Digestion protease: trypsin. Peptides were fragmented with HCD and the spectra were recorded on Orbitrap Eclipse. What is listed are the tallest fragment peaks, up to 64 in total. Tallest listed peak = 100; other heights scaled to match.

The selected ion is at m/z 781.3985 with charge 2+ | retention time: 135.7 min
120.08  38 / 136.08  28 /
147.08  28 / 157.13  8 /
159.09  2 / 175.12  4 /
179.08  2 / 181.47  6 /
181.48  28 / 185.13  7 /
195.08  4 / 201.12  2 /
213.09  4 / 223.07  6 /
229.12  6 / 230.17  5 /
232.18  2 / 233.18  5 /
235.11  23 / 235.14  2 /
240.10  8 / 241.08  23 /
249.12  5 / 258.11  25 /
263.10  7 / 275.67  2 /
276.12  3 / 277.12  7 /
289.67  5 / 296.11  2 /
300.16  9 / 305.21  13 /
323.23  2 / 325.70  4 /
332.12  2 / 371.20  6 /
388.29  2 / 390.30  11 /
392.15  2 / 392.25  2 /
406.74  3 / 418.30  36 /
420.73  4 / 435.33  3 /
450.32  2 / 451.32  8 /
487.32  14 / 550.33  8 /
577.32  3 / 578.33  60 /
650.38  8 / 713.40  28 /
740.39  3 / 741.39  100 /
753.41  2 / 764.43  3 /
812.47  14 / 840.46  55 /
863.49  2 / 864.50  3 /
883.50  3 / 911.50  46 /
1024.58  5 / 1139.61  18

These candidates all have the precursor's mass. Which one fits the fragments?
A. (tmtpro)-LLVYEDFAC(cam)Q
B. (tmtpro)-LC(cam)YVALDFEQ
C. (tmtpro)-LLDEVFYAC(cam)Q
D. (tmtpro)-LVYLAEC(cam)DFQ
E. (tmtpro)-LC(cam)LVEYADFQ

Best fit: B
b and y ion matches: 2 for A, 9 for B, 2 for C, 2 for D and 3 for E.

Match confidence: very high, 99%
Fragment assignments:
m/z 741.39: b3
m/z 578.33: b2
m/z 840.46: b4
m/z 911.50: b5
m/z 120.08: imm. F
m/z 418.30: b1
m/z 147.08: y1
m/z 713.40: a3
m/z 136.08: imm. Y
m/z 258.11: y2-H2O
m/z 235.11: internal-DF-CO
m/z 1139.61: b7
m/z 812.47: a4
m/z 305.21: intact tag
m/z 390.30: a1
m/z 300.16: internal-ALD
m/z 157.13: internal-AL-CO
m/z 550.33: a2
m/z 277.12: internal-FE
m/z 185.13: internal-AL
m/z 263.10: internal-DF
m/z 229.12: internal-LD
m/z 249.12: internal-FE-CO
m/z 1024.58: b6
m/z 883.50: a5
m/z 276.12: y2
m/z 201.12: internal-LD-CO
m/z 392.15: internal-DFE